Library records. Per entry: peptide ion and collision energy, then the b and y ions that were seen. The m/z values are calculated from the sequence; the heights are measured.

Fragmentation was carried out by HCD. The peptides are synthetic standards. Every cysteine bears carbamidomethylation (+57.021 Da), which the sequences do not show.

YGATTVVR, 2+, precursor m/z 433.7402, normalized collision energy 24
175.119/657 (y1);
221.092/6685 (b2);
237.655/26 (y4 2+);
274.187/628 (y2);
288.179/135 (y5 2+);
292.129/1984 (b3);
323.698/85 (y6 2+);
373.256/1111 (y3);
393.177/407 (b4);
474.303/3572 (y4);
494.225/40 (b5);
575.351/5806 (y5);
593.293/35 (b6);
646.388/5562 (y6);
692.361/22 (b7);
703.410/10000 (y7)

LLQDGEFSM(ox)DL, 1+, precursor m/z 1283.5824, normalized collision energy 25
355.234/1184 (b3);
394.164/2242 (y3);
470.261/1368 (b4);
481.196/2324 (y4);
628.265/7720 (y5);
656.325/6562 (b6);
757.307/1078 (y6);
803.393/9385 (b7);
814.329/6802 (y7);
890.425/5098 (b8);
929.356/5366 (y8);
1037.461/4492 (b9);
1057.414/10000 (y9);
1152.488/9458 (b10);
1170.498/2041 (y10)

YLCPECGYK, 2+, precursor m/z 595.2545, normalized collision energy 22
147.113/292 (y1);
277.155/4834 (b2);
310.176/50 (y2);
367.198/214 (y3);
377.165/102 (y6 2+);
437.185/5396 (b3);
457.181/9565 (y7 2+);
513.723/887 (y8 2+);
527.228/344 (y4);
656.271/238 (y5);
663.281/85 (b5);
753.324/10000 (y6);
823.311/45 (b6);
880.333/40 (b7);
913.354/9531 (y7);
1026.438/447 (y8);
1043.396/188 (b8)

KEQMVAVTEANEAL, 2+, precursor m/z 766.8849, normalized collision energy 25
132.102/1132 (y1);
203.139/2036 (y2);
332.182/800 (y3);
446.225/751 (y4);
508.758/724 (b9 2+);
517.244/1140 (b4);
544.276/1389 (b10 2+);
601.298/1683 (b11 2+);
616.312/5005 (b5);
646.304/734 (y6);
665.819/10000 (b12 2+);
687.349/2864 (b6);
701.338/2310 (b13 2+);
747.352/2573 (y7);
786.418/8970 (b7);
846.420/787 (y8);
887.466/2061 (b8);
917.457/823 (y9);
1016.508/2039 (b9);
1016.526/2039 (y10);
1087.545/2074 (b10);
1201.588/964 (b11);
1330.631/797 (b12)

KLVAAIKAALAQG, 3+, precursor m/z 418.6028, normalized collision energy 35
204.098/2568 (y2);
242.186/3794 (b2);
275.135/389 (y3);
341.255/5021 (b3);
362.758/361 (b7 2+);
398.276/3048 (b8 2+);
412.292/3494 (b4);
433.795/6515 (b9 2+);
483.329/6676 (b5);
490.337/2415 (b10 2+);
525.855/690 (b11 2+);
596.413/10000 (b6);
658.388/165 (y7);
724.508/1866 (b7);
795.545/2213 (b8);
866.582/1792 (b9);
979.666/160 (b10)

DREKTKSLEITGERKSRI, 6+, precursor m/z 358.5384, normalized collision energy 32
132.102/191 (y1);
220.482/516 (y5 3+);
253.477/71 (b6 3+);
265.140/68 (b4 2+);
272.135/1005 (b2);
282.503/204 (y7 3+);
288.203/392 (y2);
315.664/344 (b5 2+);
316.186/534 (y8 3+);
320.182/220 (b8 3+);
330.219/1292 (y5 2+);
363.196/998 (b9 3+);
375.235/995 (y3);
379.711/1208 (b6 2+);
394.741/1334 (y6 2+);
401.178/733 (b3);
423.251/10000 (y7 2+);
473.775/8110 (y8 2+);
479.769/1346 (b8 2+);
503.330/674 (y4);
529.273/1037 (b4);
530.317/1072 (y9 2+);
544.291/2372 (b9 2+);
594.838/477 (y10 2+);
630.321/244 (b5);
758.416/316 (b6)

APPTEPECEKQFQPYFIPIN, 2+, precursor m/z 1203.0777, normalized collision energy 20
169.097/368 (b2);
266.150/110 (b3);
343.198/5889 (y3);
367.198/218 (b4);
456.282/971 (y4);
496.240/2333 (b5);
603.350/211 (y5);
722.336/257 (b7);
771.848/177 (b13 2+);
863.466/1764 (y7);
901.906/379 (b15 2+);
955.461/226 (y15 2+);
975.441/1653 (b16 2+);
991.525/340 (y8);
1031.983/10000 (b17 2+);
1080.509/435 (b18 2+);
1119.033/424 (y18 2+);
1137.051/1026 (b19 2+);
1139.504/281 (b10);
1167.559/475 (y19 2+);
1267.562/194 (b11);
1414.631/293 (b12);
1542.689/1685 (b13);
1802.805/187 (b15);
1909.915/345 (y15);
1949.874/278 (b16)

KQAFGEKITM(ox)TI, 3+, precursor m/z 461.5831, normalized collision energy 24
132.102/9165 (y1);
233.150/7114 (y2);
328.198/996 (b3);
451.758/2186 (b8 2+);
475.266/949 (b4);
502.282/2612 (b9 2+);
575.800/7339 (b10 2+);
626.324/10000 (b11 2+);
661.330/2634 (b6);
789.425/1064 (b7)

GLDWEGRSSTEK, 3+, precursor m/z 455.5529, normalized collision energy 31
147.113/2019 (y1);
171.113/2043 (b2);
276.155/390 (y2);
286.140/387 (b3);
377.203/217 (y3);
382.698/977 (y7 2+);
447.220/1344 (y8 2+);
464.235/95 (y4);
540.259/4060 (y9 2+);
551.267/180 (y5);
597.773/10000 (y10 2+);
654.315/58 (y11 2+);
707.368/50 (y6);
764.390/981 (y7);
893.432/1198 (y8)

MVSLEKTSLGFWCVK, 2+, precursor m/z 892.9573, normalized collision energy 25
147.113/1177 (y1);
231.116/824 (b2);
318.148/1163 (b3);
406.212/2274 (y3);
560.275/2603 (b5);
592.291/2090 (y4);
688.370/931 (b6);
734.387/714 (y12 2+);
739.360/776 (y5);
770.370/906 (b13 2+);
777.903/10000 (y13 2+);
789.417/3672 (b7);
796.381/5796 (y6);
876.450/885 (b8);
909.465/1081 (y7);
989.534/1995 (b9);
996.497/3652 (y8);
1097.545/7871 (y9);
1225.640/4495 (y10);
1354.682/2676 (y11)

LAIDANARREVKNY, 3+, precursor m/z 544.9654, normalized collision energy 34
182.081/437 (y1);
185.128/2046 (b2);
296.124/240 (y2);
298.213/27 (b3);
413.233/49 (b8 2+);
413.239/49 (b4);
424.219/220 (y3);
482.770/32 (y7 2+);
491.283/31 (b9 2+);
518.288/80 (y8 2+);
523.287/98 (y4);
555.804/80 (b10 2+);
575.310/128 (y9 2+);
605.339/67 (b11 2+);
610.828/4434 (y10 2+);
652.330/65 (y5);
668.342/3708 (y11 2+);
669.386/681 (b12 2+);
724.884/9844 (y12 2+);
726.408/353 (b13 2+);
760.402/10000 (y13 2+);
808.431/85 (y6)

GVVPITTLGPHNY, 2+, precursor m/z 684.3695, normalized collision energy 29
157.097/2544 (b2);
182.081/58 (y1);
256.166/1919 (b3);
296.124/361 (y2);
353.218/288 (b4);
433.183/634 (y3);
451.722/27 (y8 2+);
530.236/1166 (y4);
556.790/10000 (y10 2+);
567.350/64 (b6);
587.257/3171 (y5);
606.325/1346 (y11 2+);
668.398/45 (b7);
700.341/1141 (y6);
781.482/53 (b8);
801.389/1359 (y7);
902.437/4805 (y8);
1015.521/991 (y9);
1112.573/7432 (y10);
1211.642/195 (y11)

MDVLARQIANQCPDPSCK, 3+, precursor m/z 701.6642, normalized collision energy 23
147.113/257 (y1);
247.075/2034 (b2);
307.143/244 (y2);
346.143/1858 (b3);
352.158/1820 (y6 2+);
394.175/82 (y3);
407.716/658 (b7 2+);
432.173/858 (y7 2+);
459.227/420 (b4);
464.258/704 (b8 2+);
491.228/3835 (y4);
496.202/709 (y8 2+);
499.776/695 (b9 2+);
530.264/257 (b5);
553.224/1119 (y9 2+);
556.798/933 (b10 2+);
588.742/490 (y10 2+);
606.255/316 (y5);
620.827/3335 (b11 2+);
686.365/167 (b6);
700.842/3716 (b12 2+);
703.308/10000 (y6);
749.369/84 (b13 2+);
787.364/839 (y13 2+);
806.882/476 (b14 2+);
814.424/1071 (b7);
822.883/2469 (y14 2+);
863.339/2576 (y7);
879.425/3135 (y15 2+);
927.508/1558 (b8);
928.959/2095 (y16 2+);
978.940/256 (b17 2+);
986.472/1431 (y17 2+);
991.397/689 (y8);
998.545/1943 (b9);
1105.440/1143 (y9);
1112.588/1035 (b10);
1176.477/726 (y10);
1240.647/730 (b11);
1400.677/374 (b12)

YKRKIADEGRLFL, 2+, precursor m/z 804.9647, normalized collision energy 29
279.170/276 (y2);
292.166/419 (b2);
448.267/1575 (b3);
576.362/300 (b4);
605.377/2847 (y5);
609.341/2590 (b10 2+);
659.385/1493 (y11 2+);
665.883/520 (b11 2+);
723.433/393 (y12 2+);
734.420/10000 (y6);
739.417/2267 (b12 2+);
760.483/472 (b6);
849.446/582 (y7);
875.510/8584 (b7);
920.484/779 (y8);
1004.552/1964 (b8);
1033.568/1105 (y9);
1161.663/2109 (y10)